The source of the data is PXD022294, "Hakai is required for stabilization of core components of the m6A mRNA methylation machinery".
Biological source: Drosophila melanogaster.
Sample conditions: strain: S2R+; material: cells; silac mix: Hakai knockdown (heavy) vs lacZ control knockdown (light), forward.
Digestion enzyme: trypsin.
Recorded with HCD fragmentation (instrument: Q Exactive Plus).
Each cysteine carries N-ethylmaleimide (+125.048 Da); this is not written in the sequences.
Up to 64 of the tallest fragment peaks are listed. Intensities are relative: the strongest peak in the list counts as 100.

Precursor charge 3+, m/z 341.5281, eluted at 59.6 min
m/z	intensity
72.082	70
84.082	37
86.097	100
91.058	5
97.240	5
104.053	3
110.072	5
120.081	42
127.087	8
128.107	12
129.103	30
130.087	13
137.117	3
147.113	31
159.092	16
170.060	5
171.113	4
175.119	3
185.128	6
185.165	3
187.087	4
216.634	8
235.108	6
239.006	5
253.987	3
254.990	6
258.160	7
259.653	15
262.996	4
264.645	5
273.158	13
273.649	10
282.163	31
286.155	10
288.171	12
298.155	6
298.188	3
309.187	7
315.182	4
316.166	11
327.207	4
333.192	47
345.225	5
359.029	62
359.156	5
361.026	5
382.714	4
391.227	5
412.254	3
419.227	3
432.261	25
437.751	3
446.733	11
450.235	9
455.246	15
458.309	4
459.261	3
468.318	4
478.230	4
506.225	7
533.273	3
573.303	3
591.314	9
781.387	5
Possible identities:
1. IKDSFVWK [99%]
Calculated mass: 1021.5597 Da | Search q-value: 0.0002 | Protein match: Electron transfer flavoprotein-ubiquinone oxidoreductase (Etf-QO, Q7JWF1) | Protein positions: 427-434 | Neutral mass: 1021.562 Da
Identified fragments: [(147.113, "y1"), (333.192, "y2"), (432.261, "y3"), (216.634, "y3^2"), (781.387, "y6"), (455.246, "y7^2"), (591.314, "b5"), (129.103, "y1-H2O"), (130.087, "y1-NH3"), (315.182, "y2-H2O"), (316.166, "y2-NH3"), (446.733, "y7-NH3^2"), (573.303, "b5-H2O"), (235.108, "internal-SF"), (258.160, "internal-VW-CO"), (286.155, "internal-VW"), (478.230, "internal-KDSF"), (72.082, "immonium V"), (84.082, "immonium K-NH3"), (86.097, "immonium L/I"), (120.081, "immonium F"), (159.092, "immonium W")]